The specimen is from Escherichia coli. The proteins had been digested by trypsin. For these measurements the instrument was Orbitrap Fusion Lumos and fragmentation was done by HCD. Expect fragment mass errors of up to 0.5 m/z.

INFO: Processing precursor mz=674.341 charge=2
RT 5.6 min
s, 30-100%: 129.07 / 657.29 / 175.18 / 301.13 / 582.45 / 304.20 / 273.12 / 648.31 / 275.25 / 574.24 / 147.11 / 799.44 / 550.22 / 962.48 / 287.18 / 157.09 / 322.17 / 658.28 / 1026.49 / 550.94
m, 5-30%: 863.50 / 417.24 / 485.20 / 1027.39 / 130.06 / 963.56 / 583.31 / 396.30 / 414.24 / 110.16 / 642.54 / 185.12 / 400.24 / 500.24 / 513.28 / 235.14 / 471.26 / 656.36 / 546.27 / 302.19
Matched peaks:
147.11 → y1 +K
275.25 → y2 +K
863.50 → y7
1026.49 → y8 +Y
582.45 → y9^2 +H
185.12 → b2 +SP
322.17 → b3 +H
485.20 → b4 +Y
129.07 → y1-18
304.20 → b3-18
157.09 → a2
110.16 → imm. H
1027.39 → y8+i
Sequence: SPHYIVM(ox)NDKK, probability 0.99
Modified residues: oxidation on M7; Calculated monoisotopic mass: 1346.6653 Da; Intensity explained: 36%; Stretches of unproven order: S1-P2, I5-D9